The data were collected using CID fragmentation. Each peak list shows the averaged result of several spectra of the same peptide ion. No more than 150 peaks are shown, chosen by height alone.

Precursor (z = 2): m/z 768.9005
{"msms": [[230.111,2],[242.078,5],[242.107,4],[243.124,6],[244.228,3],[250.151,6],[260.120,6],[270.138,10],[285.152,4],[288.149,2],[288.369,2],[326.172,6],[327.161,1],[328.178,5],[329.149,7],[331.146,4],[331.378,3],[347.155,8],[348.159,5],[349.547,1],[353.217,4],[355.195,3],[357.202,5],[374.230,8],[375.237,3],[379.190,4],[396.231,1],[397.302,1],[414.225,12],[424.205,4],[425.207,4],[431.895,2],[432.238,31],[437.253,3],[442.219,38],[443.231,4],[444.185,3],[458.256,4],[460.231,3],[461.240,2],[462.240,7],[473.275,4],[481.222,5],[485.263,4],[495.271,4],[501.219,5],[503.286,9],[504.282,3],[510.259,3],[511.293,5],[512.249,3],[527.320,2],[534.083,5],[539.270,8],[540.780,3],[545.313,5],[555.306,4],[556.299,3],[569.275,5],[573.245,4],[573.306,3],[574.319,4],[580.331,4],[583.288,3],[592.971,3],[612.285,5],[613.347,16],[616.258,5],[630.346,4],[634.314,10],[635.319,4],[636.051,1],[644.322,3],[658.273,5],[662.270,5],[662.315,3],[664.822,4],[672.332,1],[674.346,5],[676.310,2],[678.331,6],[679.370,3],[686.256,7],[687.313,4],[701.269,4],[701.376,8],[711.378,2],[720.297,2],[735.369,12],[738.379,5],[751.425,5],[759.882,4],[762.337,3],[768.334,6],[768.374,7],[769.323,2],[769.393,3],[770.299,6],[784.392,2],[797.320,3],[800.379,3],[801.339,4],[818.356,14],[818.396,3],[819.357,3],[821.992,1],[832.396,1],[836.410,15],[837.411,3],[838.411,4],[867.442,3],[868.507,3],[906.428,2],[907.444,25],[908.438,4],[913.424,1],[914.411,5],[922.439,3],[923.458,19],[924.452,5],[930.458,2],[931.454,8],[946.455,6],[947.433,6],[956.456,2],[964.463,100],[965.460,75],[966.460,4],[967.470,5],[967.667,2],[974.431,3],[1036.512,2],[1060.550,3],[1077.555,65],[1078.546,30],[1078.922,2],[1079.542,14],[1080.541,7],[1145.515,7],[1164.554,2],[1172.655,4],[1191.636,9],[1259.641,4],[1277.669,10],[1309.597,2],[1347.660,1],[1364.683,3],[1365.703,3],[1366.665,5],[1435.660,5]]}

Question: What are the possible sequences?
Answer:
1) TASSIIGATTMEQVK [99%]

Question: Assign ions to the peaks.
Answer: 964.463 y9, 965.460 y9 iso1, 1077.555 y10, 442.219 b5-H2O, 432.238 a5, 1078.546 y10 iso1, 907.444 y8, 836.410 y7, 1079.542 y10 iso2, 735.369 y6, 634.314 y5, 270.138 internal-SSI-H2O, 1277.669 y12, 503.286 y4, 374.230 y3, 539.270 y10(2+), 347.155 b4, 701.376 b8, 1080.541 y10 iso3, 329.149 b4-H2O, 1145.515 b12-H2O, 946.455 y9-H2O, 260.120 b3, 947.433 y9-NH3, 357.202 y3-NH3, 674.346 y13-NH3(2+), 555.306 b6-H2O, 242.107 b3-H2O, 908.438 y8 iso1, 759.882 parent-H2O(2+), 485.263 y4-H2O, 635.319 y5 iso1, 630.346 b7, 1259.641 y12-H2O, 966.460 y9 iso2, 1172.655 y11-H2O, 837.411 y7 iso1, 504.282 y4 iso1, 1364.683 y13, 460.231 b5, 1060.550 y10-NH3, 375.237 y3 iso1, 573.306 b6, 818.396 y7-H2O, 1365.703 y13 iso1, 230.111 internal-GAT, 288.149 internal-SSI, 784.392 b9-H2O, 1347.660 y13-NH3

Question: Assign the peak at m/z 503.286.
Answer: Peak m/z 503.286 -> y4: the last 4 residues (EQVK), charge 1+.